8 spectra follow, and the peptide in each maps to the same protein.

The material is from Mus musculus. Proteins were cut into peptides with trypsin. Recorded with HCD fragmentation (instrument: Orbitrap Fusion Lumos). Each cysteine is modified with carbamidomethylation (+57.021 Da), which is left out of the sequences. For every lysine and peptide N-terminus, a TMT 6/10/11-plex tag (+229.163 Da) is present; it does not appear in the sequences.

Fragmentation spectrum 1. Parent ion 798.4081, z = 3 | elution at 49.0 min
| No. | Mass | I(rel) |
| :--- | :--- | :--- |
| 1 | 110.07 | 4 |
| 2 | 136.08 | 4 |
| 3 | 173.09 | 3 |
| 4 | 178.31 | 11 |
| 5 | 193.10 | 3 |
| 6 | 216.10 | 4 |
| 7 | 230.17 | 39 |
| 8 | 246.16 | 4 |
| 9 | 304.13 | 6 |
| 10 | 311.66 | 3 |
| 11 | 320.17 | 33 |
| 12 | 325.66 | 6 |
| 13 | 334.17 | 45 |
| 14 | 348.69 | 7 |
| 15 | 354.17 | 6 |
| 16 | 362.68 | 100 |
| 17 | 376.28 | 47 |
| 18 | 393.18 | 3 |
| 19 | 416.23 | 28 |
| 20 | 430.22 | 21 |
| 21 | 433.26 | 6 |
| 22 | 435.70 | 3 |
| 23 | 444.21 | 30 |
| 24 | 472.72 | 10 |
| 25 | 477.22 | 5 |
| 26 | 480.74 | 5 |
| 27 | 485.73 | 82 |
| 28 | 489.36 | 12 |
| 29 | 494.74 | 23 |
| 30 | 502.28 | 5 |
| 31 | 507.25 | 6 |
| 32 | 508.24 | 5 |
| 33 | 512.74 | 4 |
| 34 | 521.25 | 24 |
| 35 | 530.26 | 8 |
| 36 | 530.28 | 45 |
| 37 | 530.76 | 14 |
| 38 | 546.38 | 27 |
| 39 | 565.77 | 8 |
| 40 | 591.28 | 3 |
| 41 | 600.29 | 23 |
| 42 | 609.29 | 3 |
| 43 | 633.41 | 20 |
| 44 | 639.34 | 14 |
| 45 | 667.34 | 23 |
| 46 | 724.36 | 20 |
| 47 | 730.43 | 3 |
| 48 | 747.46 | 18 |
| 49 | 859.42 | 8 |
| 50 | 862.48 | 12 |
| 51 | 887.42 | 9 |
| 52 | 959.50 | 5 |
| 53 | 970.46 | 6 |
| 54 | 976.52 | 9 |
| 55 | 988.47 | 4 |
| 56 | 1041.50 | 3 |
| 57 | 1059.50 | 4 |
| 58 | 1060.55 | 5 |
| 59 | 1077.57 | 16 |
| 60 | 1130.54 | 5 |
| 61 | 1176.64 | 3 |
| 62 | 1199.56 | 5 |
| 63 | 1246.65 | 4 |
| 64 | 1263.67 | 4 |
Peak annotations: 110.07 = immonium H, 136.08 = immonium Y, 173.09 = int TA, 216.10 = int TN, 230.17 = tag ion, 325.66 = b4-NH3++, 334.17 = b4++, 354.17 = b5-NH3++, 362.68 = b5++, 376.28 = y1+, 393.18 = int GYTA, 416.23 = b2+, 435.70 = b6-NH3++, 444.21 = b6++, 485.73 = b7-H2O++, 489.36 = y2+, 494.74 = b7++, 502.28 = a3+, 521.25 = b8-H2O++, 530.26 = b8++, 530.28 = b3+, 546.38 = y3+, 565.77 = b9++, 600.29 = b10-H2O++, 609.29 = b10++, 633.41 = y4+, 639.34 = a4+, 667.34 = b4+, 724.36 = b5+, 730.43 = y5-NH3+, 747.46 = y5+, 859.42 = a6+, 862.48 = y6+, 887.42 = b6+, 959.50 = y7-NH3+, 970.46 = b7-H2O+, 976.52 = y7+, 988.47 = b7+, 1041.50 = b8-H2O+, 1059.50 = b8+, 1060.55 = y8-NH3+, 1077.57 = y8+, 1130.54 = b9+, 1176.64 = y9+, 1199.56 = b10-H2O+, 1246.65 = y10-NH3+, 1263.67 = y10+
Candidates:
1. ADNHGYTAASVTNDNSGLK - 0.99

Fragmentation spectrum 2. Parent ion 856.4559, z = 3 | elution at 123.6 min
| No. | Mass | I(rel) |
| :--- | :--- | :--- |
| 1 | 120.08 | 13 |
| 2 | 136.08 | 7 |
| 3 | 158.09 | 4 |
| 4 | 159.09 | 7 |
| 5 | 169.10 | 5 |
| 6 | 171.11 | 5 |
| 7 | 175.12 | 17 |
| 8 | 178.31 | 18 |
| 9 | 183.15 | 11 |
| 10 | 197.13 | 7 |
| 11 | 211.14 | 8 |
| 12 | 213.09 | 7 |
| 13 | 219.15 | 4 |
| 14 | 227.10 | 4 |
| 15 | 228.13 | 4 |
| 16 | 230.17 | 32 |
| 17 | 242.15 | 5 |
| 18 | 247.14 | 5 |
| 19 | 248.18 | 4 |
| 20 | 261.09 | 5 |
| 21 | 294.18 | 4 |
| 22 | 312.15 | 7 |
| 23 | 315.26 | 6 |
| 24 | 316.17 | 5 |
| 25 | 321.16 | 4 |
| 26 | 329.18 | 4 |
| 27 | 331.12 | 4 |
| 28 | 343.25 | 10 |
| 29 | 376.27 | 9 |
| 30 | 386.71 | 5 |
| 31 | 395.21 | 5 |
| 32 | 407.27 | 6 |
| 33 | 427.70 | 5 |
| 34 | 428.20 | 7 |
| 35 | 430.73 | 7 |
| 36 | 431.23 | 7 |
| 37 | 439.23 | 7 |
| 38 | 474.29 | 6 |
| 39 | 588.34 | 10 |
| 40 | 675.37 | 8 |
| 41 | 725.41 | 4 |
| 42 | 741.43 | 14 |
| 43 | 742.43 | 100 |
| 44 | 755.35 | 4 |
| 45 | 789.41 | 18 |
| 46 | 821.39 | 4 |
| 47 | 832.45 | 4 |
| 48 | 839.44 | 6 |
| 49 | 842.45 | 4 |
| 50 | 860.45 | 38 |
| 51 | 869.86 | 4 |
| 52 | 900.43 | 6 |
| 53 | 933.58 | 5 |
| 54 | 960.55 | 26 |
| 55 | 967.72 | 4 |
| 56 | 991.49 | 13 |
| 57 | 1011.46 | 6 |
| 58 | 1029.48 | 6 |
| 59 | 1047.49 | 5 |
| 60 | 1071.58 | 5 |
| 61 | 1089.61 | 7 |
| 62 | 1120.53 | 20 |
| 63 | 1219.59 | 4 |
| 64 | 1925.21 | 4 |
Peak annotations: 120.08 = immonium F, 136.08 = immonium Y, 158.09 = y1-NH3+, 175.12 = y1+, 230.17 = tag ion, 315.26 = a1+, 321.16 = y2-NH3+, 343.25 = b1+, 439.23 = y3+, 474.29 = b2+, 588.34 = b3+, 675.37 = b4+, 789.41 = b5+, 832.45 = a6+, 860.45 = b6+, 960.55 = y8+, 991.49 = b7+, 1071.58 = y9-NH3+, 1120.53 = b8+, 1219.59 = b9+
Candidates:
1. LMNSNAMEVFIQPTPIITYR - 0.99

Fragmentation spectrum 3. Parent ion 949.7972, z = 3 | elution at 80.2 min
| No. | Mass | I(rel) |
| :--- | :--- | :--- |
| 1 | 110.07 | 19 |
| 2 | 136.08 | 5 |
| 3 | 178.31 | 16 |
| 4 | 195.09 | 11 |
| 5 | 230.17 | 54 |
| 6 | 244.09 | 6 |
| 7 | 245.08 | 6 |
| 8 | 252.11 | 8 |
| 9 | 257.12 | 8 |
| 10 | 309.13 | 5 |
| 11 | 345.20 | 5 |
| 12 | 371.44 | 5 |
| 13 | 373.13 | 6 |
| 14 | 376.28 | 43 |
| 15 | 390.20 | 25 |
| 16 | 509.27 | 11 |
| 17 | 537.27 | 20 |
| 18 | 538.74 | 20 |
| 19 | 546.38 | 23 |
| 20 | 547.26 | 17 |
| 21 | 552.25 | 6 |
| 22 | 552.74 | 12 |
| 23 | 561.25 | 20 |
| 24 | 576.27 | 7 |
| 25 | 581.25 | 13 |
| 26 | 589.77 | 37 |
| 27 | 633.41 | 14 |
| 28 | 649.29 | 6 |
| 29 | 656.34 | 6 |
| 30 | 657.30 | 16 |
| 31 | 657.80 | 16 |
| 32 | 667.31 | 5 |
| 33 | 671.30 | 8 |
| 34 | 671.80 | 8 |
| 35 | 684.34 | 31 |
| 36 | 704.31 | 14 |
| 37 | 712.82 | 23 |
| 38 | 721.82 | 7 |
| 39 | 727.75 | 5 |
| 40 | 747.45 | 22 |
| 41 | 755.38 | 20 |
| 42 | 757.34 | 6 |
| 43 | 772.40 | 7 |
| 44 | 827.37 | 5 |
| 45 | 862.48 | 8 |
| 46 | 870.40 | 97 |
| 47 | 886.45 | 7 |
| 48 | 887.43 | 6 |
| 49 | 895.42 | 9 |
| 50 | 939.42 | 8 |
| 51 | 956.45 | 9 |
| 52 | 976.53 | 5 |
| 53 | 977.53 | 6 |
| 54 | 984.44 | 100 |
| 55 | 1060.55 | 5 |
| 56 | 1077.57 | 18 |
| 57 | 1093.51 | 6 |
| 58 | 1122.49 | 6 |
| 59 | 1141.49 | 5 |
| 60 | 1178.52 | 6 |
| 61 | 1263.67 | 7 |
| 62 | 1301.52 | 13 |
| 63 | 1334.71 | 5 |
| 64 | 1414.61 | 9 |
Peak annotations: 110.07 = immonium H, 136.08 = immonium Y, 195.09 = int HG, 230.17 = tag ion, 252.11 = int NH, 309.13 = int NHG, 376.28 = y1+, 390.20 = b1+, 509.27 = a2+, 537.27 = b2+, 546.38 = y3+, 552.25 = b7-H2O++, 552.74 = b7-NH3++, 561.25 = b7++, 581.25 = b8-NH3++, 589.77 = b8++, 633.41 = y4+, 656.34 = a3+, 671.30 = b9++, 671.80 = b9++ M+1, 684.34 = b3+, 712.82 = b10-H2O++, 721.82 = b10++, 747.45 = y5+, 755.38 = b4+, 757.34 = b11++, 827.37 = b13-H2O++, 862.48 = y6+, 870.40 = b5+, 956.45 = a6+, 976.53 = y7+, 977.53 = y7+ M+1, 984.44 = b6+, 1060.55 = y8-NH3+, 1077.57 = y8+, 1178.52 = b8+, 1263.67 = y10+, 1334.71 = y11+
Candidates:
1. CFFADNHGYTAASVTNDNSGLK - 0.99

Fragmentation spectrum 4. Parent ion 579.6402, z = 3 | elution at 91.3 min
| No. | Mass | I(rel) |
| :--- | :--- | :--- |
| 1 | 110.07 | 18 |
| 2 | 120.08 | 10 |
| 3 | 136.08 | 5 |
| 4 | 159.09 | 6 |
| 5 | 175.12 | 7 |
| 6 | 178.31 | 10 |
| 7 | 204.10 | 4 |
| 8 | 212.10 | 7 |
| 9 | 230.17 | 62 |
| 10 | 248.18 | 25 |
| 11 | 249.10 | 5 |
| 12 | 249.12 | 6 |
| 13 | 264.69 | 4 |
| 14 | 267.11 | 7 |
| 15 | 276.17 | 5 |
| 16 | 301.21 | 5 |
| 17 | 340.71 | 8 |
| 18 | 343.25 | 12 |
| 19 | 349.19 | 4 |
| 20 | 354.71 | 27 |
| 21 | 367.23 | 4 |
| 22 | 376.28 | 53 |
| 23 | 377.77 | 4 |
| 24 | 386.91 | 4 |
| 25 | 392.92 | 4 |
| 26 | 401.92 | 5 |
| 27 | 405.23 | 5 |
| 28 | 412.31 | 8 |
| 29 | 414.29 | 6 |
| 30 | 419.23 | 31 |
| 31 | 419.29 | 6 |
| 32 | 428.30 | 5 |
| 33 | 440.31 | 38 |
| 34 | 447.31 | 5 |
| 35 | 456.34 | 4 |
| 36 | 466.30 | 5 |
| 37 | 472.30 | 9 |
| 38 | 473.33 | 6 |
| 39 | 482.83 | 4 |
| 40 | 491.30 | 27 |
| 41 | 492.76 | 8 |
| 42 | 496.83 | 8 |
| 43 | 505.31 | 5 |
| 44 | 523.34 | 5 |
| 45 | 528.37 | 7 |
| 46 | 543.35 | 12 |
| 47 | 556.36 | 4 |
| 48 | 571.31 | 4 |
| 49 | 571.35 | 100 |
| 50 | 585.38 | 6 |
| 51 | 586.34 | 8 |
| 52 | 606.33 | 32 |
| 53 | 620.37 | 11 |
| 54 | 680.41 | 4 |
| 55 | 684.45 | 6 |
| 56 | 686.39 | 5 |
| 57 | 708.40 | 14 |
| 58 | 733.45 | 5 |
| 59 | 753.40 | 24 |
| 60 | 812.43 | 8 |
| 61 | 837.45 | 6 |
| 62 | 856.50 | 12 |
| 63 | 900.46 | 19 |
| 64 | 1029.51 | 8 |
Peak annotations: 110.07 = immonium H, 120.08 = immonium F, 230.17 = tag ion, 249.10 = int HE-H2O, 267.11 = int HE, 354.71 = b4++, 376.28 = y1+, 412.31 = a2+, 419.23 = b5++, 440.31 = b2+, 491.30 = y2+, 492.76 = b6++, 543.35 = a3+, 571.35 = b3+, 606.33 = y3+, 680.41 = a4+, 708.40 = b4+, 753.40 = y4+, 837.45 = b5+, 900.46 = y5+, 1029.51 = y6+
Candidates:
1. PLMHEFFDDK - 0.99

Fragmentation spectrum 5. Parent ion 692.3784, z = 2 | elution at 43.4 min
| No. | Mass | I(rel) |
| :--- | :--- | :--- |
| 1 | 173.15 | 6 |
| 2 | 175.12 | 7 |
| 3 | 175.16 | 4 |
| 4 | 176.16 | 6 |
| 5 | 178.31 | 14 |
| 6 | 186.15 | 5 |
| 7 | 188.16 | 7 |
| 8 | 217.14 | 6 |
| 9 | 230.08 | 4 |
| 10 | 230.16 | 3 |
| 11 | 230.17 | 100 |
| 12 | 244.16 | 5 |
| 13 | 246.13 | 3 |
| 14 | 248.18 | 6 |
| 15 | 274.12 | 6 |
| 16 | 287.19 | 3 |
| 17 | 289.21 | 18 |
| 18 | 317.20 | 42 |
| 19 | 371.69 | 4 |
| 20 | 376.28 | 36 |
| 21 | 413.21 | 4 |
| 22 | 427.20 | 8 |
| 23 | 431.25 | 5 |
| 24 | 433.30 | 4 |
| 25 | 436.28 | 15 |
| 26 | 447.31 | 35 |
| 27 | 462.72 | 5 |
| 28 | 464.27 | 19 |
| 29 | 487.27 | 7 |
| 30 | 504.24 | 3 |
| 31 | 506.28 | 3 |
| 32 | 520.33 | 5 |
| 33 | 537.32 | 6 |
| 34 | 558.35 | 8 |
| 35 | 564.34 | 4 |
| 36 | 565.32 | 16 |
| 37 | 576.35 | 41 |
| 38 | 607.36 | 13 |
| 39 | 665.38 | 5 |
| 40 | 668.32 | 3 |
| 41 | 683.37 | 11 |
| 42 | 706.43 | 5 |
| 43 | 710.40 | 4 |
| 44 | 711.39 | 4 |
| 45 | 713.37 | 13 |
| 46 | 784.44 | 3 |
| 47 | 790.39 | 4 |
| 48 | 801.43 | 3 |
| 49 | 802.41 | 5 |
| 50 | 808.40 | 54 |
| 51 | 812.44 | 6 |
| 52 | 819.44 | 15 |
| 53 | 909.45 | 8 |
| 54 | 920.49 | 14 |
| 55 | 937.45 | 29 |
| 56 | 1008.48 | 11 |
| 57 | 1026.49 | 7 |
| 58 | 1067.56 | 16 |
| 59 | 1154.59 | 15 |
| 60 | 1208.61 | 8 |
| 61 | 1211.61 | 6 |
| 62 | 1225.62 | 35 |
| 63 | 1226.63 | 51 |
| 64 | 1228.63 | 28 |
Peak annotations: 230.17 = tag ion, 289.21 = a1+, 317.20 = b1+, 376.28 = y1+, 436.28 = a2+, 447.31 = y2+, 464.27 = b2+, 537.32 = a3+, 558.35 = y3-H2O+, 565.32 = b3+, 576.35 = y3+, 683.37 = precursor-H2O++, 790.39 = b5-H2O+, 801.43 = y5-H2O+, 802.41 = y5-NH3+, 808.40 = b5+, 819.44 = y5+, 909.45 = a6+, 920.49 = y6+, 937.45 = b6+, 1008.48 = b7+, 1067.56 = y7+
Candidates:
1. SFTQDEAK - 0.99

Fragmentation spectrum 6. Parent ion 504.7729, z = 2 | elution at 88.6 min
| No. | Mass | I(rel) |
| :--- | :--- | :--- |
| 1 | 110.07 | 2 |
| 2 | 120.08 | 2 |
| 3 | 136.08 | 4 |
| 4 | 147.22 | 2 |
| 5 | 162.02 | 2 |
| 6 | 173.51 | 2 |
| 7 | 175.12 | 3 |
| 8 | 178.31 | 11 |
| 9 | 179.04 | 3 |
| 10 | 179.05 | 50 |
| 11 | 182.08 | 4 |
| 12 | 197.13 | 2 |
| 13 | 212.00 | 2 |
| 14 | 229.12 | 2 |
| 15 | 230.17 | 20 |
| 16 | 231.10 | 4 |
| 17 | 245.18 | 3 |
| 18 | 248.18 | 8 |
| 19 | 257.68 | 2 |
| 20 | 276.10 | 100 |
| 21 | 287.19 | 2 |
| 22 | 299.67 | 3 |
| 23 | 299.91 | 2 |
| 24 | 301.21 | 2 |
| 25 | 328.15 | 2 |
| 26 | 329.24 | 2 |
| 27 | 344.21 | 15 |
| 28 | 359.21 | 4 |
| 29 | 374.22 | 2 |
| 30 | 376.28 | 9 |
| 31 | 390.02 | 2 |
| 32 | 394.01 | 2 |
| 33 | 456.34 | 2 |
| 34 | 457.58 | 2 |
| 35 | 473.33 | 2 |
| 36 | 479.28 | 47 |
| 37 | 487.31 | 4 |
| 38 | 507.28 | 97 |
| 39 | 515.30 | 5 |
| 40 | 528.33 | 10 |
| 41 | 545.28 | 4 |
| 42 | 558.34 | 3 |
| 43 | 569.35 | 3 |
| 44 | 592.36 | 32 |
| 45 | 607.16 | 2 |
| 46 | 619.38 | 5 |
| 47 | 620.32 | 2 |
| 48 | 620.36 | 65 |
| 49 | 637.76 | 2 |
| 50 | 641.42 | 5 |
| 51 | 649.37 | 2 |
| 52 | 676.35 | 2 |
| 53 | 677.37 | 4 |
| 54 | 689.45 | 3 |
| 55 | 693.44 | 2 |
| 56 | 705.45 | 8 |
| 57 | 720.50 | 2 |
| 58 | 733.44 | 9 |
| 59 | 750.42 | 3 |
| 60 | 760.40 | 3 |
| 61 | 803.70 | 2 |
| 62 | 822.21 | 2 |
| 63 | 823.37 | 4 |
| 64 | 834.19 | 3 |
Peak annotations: 136.08 = immonium Y, 179.05 = y1+, 230.17 = tag ion, 276.10 = y2+, 287.19 = b1+, 344.21 = b2+, 479.28 = a3+, 507.28 = b3+, 592.36 = a4+, 620.36 = b4+, 705.45 = a5+, 733.44 = b5+
Candidates:
1. GGYILPC - 0.95

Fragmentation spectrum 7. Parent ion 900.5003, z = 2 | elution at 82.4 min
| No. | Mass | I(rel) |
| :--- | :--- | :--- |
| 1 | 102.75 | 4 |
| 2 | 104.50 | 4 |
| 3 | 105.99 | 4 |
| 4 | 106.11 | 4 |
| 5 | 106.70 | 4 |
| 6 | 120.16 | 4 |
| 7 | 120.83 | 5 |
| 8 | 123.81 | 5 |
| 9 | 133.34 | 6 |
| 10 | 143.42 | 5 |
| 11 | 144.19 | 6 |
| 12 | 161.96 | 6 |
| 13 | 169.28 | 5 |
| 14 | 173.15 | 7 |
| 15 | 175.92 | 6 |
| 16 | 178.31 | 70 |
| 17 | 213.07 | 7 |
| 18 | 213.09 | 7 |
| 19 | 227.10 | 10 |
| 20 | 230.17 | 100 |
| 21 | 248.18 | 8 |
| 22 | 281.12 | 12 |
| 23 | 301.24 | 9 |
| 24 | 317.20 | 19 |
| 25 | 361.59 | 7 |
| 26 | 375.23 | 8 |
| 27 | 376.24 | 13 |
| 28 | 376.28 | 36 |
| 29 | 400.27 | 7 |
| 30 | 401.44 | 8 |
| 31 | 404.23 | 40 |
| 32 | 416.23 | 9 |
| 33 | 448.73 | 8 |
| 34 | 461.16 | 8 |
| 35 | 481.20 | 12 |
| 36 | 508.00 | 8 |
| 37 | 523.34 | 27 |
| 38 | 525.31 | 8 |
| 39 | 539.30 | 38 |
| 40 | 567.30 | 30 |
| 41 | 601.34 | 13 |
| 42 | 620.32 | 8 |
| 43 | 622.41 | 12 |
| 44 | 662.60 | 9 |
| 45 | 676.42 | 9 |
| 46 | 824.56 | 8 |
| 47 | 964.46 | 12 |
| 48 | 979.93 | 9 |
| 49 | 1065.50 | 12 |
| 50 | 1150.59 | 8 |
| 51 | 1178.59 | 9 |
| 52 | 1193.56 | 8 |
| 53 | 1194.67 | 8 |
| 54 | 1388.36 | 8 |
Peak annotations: 230.17 = tag ion, 317.20 = b1+, 376.24 = a2+, 376.28 = y1+, 404.23 = b2+, 523.34 = y2+, 539.30 = a3+, 567.30 = b3+, 622.41 = y3+, 964.46 = b7+, 1065.50 = b8+, 1150.59 = a9+, 1178.59 = b9+
Candidates:
1. SSYPEGNTLVFK - 0.99

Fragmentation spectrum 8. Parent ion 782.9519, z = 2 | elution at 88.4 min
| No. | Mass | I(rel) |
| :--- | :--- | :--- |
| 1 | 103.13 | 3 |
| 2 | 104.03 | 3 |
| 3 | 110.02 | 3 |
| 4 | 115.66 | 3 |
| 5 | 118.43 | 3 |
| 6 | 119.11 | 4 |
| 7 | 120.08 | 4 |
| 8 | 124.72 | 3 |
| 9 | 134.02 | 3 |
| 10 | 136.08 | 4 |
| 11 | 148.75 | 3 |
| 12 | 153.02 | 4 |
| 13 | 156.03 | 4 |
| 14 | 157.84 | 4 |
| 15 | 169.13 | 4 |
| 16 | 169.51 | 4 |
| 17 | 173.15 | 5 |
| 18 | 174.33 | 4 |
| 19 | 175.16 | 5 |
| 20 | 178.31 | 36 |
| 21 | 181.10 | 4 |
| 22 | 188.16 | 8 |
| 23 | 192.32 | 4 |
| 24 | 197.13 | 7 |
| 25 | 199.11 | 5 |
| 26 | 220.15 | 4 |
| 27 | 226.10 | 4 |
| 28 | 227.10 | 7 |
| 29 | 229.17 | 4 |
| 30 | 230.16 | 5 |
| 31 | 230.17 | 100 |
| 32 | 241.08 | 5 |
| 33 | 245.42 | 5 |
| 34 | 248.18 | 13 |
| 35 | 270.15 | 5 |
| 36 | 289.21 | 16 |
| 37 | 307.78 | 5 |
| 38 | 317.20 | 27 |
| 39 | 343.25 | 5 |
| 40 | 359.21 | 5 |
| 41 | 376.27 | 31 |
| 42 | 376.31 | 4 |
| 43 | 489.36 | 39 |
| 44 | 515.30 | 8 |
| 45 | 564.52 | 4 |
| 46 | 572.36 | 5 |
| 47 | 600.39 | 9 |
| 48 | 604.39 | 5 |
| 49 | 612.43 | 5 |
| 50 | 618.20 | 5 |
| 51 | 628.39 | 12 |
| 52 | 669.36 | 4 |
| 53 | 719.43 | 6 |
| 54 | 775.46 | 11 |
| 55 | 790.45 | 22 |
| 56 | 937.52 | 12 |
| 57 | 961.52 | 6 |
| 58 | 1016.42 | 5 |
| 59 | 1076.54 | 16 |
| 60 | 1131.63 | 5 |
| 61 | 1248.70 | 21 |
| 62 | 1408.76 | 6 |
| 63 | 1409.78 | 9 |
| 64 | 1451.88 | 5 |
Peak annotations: 120.08 = immonium F, 230.17 = tag ion, 289.21 = a1+, 317.20 = b1+, 376.27 = y1+, 489.36 = y2+, 515.30 = b3+, 600.39 = a4+, 604.39 = y3+, 628.39 = b4+, 775.46 = b5+, 790.45 = y5+, 937.52 = y6+, 961.52 = b7+, 1076.54 = b8+, 1248.70 = y9+
Candidates:
1. SPTLFGEDIK - 0.99

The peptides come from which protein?
Sucrase-isomaltase, intestinal (Sis, F8VQM5).